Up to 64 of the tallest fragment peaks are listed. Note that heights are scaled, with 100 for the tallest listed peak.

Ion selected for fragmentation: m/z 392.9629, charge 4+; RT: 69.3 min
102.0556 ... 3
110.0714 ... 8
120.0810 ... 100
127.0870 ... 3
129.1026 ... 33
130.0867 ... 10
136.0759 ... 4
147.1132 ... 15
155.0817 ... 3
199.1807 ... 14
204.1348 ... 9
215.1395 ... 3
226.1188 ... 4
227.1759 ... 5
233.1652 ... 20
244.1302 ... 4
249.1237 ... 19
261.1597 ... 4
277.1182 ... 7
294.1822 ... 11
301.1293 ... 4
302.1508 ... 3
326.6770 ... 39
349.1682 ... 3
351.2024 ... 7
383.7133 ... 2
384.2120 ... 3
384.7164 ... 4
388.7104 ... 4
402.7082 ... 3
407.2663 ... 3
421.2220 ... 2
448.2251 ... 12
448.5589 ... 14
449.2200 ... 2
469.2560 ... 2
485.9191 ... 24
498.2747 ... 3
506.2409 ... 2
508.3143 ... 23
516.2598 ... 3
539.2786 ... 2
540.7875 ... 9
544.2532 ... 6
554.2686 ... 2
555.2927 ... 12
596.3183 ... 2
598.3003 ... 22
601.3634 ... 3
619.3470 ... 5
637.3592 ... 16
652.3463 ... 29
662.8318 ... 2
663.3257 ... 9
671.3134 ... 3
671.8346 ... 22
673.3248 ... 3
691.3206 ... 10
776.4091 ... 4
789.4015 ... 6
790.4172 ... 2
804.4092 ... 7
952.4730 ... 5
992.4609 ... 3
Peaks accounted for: 147.1132 is y1+ +K; 204.1348 is y2+ +G; 351.2024 is y3+ +F; 498.2747 is y4+ +F; 555.2927 is y5+ +G; 652.3463 is y6+ +P; 326.6770 is y6++; 789.4015 is y7+ +H; 952.4730 is y8+ +Y; 540.7875 is y9++ +K; 598.3003 is y10++ +D; 671.8346 is y11++ +F; 448.2251 is y11+++; 485.9191 is y12+++ +L; 227.1759 is b2+ +IL; 129.1026 is y1-H2O+; 130.0867 is y1-NH3+; 662.8318 is y11-H2O++; 663.3257 is y11-NH3++; 199.1807 is a2+; 388.7104 is precursor-NH3++++; 127.0870 is internal PG-CO; 155.0817 is internal PG; 233.1652 is internal LF-CO; 244.1302 is internal DK; 261.1597 is internal LF; 301.1293 is internal YH; 302.1508 is internal PGF; 449.2200 is internal PGFF; 506.2409 is internal PGFFG; 544.2532 is internal DKYH; 110.0714 is imm H; 120.0810 is imm F; 136.0759 is imm Y; 448.5589 is y11+++ M+1
Candidates, best first: {"ILFDKYHPGFFGK": "confident"}
Mods: none
Formula: C79H109N17O17
Share of listed intensity explained: 74%
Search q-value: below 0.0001
Residues the ladder does not order: none

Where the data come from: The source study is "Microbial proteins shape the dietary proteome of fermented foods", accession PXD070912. Recorded for this sample: material: tempeh; extract: SDS lysate, S-Trap tryptic peptides. Proteins were proteolysed with trypsin. Instrument: Orbitrap Exploris 480, HCD.